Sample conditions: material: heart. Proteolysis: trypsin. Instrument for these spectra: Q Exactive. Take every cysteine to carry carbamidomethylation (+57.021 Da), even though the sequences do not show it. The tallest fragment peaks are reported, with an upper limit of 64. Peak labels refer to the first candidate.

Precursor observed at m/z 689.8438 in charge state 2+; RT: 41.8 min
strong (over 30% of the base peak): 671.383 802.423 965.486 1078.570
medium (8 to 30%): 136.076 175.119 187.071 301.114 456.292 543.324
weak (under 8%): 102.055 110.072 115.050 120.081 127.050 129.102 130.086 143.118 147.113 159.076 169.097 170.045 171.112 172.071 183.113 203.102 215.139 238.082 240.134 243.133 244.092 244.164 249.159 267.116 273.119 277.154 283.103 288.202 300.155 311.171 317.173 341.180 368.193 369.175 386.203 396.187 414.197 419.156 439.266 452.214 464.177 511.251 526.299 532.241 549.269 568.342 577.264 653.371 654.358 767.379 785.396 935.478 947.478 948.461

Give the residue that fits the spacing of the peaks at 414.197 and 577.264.
The residue matching the gap of 163.067 is tyrosine (Y), residue mass 163.063.

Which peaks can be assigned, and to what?
175.119 -> y1 +R | 288.202 -> y2 +L | 456.292 -> y4 +PA | 543.324 -> y5 +S | 671.383 -> y6 +Q | 802.423 -> y7 +M | 965.486 -> y8 +Y | 1078.570 -> y9 +L | 115.050 -> b2 +GG | 172.071 -> b3 +G | 301.114 -> b4 +E | 414.197 -> b5 +L | 577.264 -> b6 +Y | 439.266 -> y4-NH3 | 526.299 -> y5-NH3 | 653.371 -> y6-H2O | 654.358 -> y6-NH3 | 785.396 -> y7-NH3 | 947.478 -> y8-H2O | 948.461 -> y8-NH3 | 283.103 -> b4-H2O | 396.187 -> b5-H2O | 273.119 -> a4 | 386.203 -> a5 | 549.269 -> a6 | 159.076 -> internal GE-CO | 169.097 -> internal PA | 187.071 -> internal GE | 215.139 -> internal EL-CO | 243.133 -> internal EL | 244.092 -> internal GGE | 249.159 -> internal LY-CO | 277.154 -> internal LY | 300.155 -> internal GEL | 102.055 -> E immonium | 136.076 -> Y immonium

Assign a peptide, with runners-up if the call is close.
GGGELYMQSPALR
Posterior probability: 0.99